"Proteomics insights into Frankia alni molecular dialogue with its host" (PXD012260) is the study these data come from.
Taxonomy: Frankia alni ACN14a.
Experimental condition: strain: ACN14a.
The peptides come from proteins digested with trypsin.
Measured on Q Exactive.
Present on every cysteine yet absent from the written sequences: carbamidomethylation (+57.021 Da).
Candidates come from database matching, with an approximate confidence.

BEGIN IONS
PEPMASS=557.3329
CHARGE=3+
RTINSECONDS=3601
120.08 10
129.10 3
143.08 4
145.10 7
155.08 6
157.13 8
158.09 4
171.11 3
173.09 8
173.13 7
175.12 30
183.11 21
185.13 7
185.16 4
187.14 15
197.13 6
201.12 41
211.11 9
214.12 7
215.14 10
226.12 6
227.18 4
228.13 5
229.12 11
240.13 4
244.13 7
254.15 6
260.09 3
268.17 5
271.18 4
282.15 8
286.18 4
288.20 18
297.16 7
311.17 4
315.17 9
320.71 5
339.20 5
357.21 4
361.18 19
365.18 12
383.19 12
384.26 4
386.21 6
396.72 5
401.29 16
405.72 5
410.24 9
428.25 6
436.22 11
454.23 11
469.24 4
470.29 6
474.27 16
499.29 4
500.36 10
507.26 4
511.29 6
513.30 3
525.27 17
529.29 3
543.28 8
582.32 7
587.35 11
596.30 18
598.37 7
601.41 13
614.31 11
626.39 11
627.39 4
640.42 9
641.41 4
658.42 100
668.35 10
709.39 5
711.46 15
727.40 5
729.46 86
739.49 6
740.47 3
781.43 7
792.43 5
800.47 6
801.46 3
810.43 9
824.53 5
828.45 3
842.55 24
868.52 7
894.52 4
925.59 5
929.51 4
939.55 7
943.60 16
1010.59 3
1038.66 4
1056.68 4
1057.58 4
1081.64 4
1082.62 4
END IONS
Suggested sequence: EVATAAALTLAGTVLLR
Confidence in the match: 99%
Next best: -
Modifications: none | Molecular formula: C74H132N20O23 | Theoretical neutral mass: 1668.9774 Da | Intensity explained: 69% | Backbone bonds with an ion: 12 of 16 | Protein: Uncharacterized protein (FRAAL0608, Q0RT21) | Order taken from the database: E1-V2, A3-A6
Peaks accounted for: 143.08 = internal AA | 145.10 = internal AT-28 | 155.08 = internal AT-18 | 157.13 = internal AL-28 | 158.09 = y(1)-17 | 171.11 = internal VA | 173.09 = internal AT | 175.12 = y(1) | 185.13 = internal AL | 187.14 = internal LT-28 | 197.13 = internal LT-18 | 201.12 = a(2) | 211.11 = b(2)-18 | 214.12 = internal AAA | 215.14 = internal LT | 226.12 = internal ATA-18 | 227.18 = internal LL | 229.12 = b(2) | 244.13 = internal ATA | 268.17 = internal ALT-18 | 271.18 = y(2)-17 | 282.15 = b(3)-18 | 286.18 = internal ALT | 288.20 = y(2) | 315.17 = internal ATAA | 320.71 = y(6)-18^2 | 357.21 = internal AALT | 383.19 = b(4)-18 | 384.26 = y(3)-17 | 401.29 = y(3) | 454.23 = b(5)-18 | 500.36 = y(4) | 525.27 = b(6)-18 | 543.28 = b(6) | 596.30 = b(7)-18 | 601.41 = y(5) | 614.31 = b(7) | 626.39 = y(13)-18^2 | 640.42 = y(6)-18 | 658.42 = y(6) | 709.39 = b(8)-18 | 711.46 = y(7)-18 | 727.40 = b(8) | 729.46 = y(7) | 810.43 = b(9)-18 | 824.53 = y(8)-18 | 828.45 = b(9) | 842.55 = y(8) | 925.59 = y(9)-18 | 943.60 = y(9) | 1038.66 = y(10)-18 | 1056.68 = y(10)